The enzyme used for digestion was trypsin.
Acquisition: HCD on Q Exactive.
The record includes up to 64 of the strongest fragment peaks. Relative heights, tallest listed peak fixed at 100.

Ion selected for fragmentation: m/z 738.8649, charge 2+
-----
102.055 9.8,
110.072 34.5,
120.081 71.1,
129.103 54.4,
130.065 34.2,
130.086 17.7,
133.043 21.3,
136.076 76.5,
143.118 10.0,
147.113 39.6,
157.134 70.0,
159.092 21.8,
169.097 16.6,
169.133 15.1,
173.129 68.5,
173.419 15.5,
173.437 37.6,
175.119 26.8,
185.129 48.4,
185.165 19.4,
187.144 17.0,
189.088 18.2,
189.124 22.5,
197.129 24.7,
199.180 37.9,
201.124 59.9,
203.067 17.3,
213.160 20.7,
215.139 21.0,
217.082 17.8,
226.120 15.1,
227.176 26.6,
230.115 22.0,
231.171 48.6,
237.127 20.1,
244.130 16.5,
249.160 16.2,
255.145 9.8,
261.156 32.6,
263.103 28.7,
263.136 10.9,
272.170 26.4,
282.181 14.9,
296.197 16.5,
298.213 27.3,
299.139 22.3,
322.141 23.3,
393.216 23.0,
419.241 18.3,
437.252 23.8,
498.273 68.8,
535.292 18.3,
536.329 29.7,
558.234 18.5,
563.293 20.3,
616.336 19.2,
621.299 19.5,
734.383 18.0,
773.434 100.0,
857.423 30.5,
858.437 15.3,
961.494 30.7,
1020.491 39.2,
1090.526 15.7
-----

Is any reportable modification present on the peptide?
No, none.

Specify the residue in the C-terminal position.
Proline, P.

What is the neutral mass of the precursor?
By the relation M = (m/z − 1.00728) × 2, M is 1475.715 Da.

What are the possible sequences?
AISDEGMPIYQRP - confident, 99%

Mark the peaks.
| m/z | ion |
|---|---|
| 102.06 | immonium E |
| 136.08 | immonium Y |
| 157.13 | a2 |
| 185.13 | b2 |
| 255.15 | y2-NH3 |
| 272.17 | y2 |
| 563.29 | y4 |
| 773.43 | y6 |
| 961.49 | y8 |
| 1090.53 | y9 |

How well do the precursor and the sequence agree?
Calc. m/z 738.8612, error +5.0 ppm.

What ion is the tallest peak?
mz=773.434; ion=y6; description=the last 6 residues (PIYQRP), charge 1+